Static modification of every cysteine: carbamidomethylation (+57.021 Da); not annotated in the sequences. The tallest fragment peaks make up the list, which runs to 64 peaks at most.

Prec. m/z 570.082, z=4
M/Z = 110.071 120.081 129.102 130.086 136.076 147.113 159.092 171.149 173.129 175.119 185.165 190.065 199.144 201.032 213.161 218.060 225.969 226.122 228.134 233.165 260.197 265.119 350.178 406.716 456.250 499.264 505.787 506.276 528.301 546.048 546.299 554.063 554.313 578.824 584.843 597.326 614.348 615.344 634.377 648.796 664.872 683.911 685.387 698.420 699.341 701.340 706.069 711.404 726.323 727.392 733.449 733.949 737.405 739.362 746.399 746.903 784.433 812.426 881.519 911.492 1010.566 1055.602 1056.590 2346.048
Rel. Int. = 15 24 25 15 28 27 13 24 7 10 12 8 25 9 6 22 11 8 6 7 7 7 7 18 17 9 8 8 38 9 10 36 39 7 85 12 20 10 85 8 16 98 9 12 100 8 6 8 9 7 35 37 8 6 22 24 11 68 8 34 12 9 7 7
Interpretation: RPSSAAEIVVVISNRPGVQGLK
Probability correct: 90%
PTMs: none
Elemental formula: C99H173N31O30
Monoisotopic mass: 2276.2965 Da
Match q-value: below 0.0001
Residues the ladder does not order: R1-A5, A6-E7, S13-R15, P16-G20
Fragment annotation: b7 699.341 | y13^2 683.911 | y11^2 584.843 | y12^2 634.377 | b8 812.426 | y10^2 528.301 | y14^2 iso1 733.949 | y14^2 733.449 | b9 911.492 | y1 147.113 | int(VV) 199.144 | y1-H2O 129.102 | int(VV-CO) 171.149 | b8^2 406.716 | b9^2 456.250 | y1-NH3 130.086 | y7 698.420 | int(IV-CO) 185.165 | b10 1010.566 | a8 784.433 | b5 499.264 | y10 1055.602 | b10^2 505.787 | y17-NH3^2 881.519 | y2 260.197 | b7^2 350.178 | int(VQ) 228.134 | int(IV) 213.161

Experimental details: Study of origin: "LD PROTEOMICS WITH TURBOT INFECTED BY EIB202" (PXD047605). This sample is of Scophthalmus maximus origin. Conditions of this sample: material: liver lipid droplets; time: 48 hours post-injection; treatment: PBS injection (control). The protein sample was treated with trypsin for digestion. The peptide ions were fragmented by HCD; the mass spectrometer was Q Exactive HF.